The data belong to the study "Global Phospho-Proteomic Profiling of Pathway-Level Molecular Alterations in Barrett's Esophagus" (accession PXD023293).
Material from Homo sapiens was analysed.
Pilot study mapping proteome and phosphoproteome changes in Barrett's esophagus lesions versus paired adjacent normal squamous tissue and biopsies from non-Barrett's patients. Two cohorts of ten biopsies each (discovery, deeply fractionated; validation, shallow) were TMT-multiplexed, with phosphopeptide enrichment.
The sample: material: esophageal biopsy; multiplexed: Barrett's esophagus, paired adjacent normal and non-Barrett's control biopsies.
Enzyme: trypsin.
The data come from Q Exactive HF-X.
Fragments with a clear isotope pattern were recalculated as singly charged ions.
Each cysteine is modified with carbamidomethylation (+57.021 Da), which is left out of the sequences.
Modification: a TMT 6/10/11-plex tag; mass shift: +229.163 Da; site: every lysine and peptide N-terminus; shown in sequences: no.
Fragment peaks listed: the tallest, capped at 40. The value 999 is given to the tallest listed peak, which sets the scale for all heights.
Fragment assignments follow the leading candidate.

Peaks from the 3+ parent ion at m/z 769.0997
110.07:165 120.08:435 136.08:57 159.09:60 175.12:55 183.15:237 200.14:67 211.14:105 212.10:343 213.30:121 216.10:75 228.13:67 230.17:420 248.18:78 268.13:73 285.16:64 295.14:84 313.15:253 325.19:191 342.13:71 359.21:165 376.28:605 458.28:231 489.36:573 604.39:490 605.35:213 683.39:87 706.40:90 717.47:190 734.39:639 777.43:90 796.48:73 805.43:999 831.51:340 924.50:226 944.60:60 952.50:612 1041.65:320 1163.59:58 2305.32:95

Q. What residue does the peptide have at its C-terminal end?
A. Residue: lysine (K).

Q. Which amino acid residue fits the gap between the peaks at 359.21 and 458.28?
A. The observed gap, 99.07, agrees with the residue mass of valine (V), 99.07.

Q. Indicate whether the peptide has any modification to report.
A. No modification to report.

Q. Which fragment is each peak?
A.
Imm-F: 120.08
internal-PI-CO: 183.15
internal-IN-CO: 200.14
internal-PI: 211.14
internal-PN: 212.10
internal-NT: 216.10
internal-IN: 228.13
cleaved tag: 230.17
internal-PNT-H2O: 295.14
internal-PNT: 313.15
internal-PIN: 325.19
b1: 359.21
y1: 376.28
b2: 458.28
y2: 489.36
y3: 604.39
b3: 605.35
a4: 706.40
y4: 717.47
b4: 734.39
a5: 777.43
b5: 805.43
y5: 831.51
y14²⁺: 924.50
y6: 944.60
b6: 952.50
y7: 1041.65
b8: 1163.59

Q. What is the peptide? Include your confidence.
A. EVFEAFPNTPINIDIK
P(correct): 0.99
Other contenders: none found